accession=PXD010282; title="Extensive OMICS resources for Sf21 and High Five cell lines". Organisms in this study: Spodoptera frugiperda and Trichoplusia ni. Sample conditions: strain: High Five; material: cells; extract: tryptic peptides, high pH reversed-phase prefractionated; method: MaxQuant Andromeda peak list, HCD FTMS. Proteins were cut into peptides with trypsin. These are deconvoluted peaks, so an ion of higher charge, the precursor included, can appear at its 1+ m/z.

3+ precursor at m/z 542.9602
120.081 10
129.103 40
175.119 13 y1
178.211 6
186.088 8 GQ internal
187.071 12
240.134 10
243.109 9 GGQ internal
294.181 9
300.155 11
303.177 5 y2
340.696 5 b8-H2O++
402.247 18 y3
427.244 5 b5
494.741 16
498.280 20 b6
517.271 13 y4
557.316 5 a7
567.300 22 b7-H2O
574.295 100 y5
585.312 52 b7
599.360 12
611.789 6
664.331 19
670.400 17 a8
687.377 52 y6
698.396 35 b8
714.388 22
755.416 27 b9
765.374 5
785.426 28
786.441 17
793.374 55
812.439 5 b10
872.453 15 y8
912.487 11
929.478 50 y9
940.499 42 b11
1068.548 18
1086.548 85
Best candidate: RAGAAASLGGQLGDVQR (0.99)
Mods: none; Formula: C66H115N25O23; Matched intensity: 57%; Protein's organism: Trichoplusia ni